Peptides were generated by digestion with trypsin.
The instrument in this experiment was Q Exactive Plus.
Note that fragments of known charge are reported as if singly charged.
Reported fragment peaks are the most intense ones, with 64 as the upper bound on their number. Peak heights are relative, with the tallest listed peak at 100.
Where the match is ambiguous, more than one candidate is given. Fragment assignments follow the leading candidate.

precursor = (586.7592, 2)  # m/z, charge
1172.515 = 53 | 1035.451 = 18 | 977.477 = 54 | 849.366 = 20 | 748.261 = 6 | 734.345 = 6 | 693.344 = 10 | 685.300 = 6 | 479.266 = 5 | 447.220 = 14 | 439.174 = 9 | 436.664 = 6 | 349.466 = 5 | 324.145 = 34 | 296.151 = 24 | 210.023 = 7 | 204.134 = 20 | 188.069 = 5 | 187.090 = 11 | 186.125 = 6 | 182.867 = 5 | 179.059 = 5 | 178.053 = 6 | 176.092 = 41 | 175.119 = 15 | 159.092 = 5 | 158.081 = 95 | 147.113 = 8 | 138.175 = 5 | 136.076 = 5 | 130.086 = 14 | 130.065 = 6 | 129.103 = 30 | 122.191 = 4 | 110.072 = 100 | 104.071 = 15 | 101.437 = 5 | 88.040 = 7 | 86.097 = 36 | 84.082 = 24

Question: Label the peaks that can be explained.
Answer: 147.113: y1 +K, 204.134: y2 +G, 447.220: y4 +NE, 734.345: y6 +TW, 849.366: y7 +D, 1035.451: y8 +W, 324.145: b2 +HW, 439.174: b3 +D, 129.103: y1-H2O, 130.086: y1-NH3, 186.125: y2-H2O, 296.151: a2, 1172.515: precursor, 84.082: imm(K-NH3), 88.040: imm(D), 110.072: imm(H), 159.092: imm(W)

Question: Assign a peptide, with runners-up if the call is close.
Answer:
#1 HWDTWNEGK (99%)

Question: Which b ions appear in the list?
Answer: b2 and b3.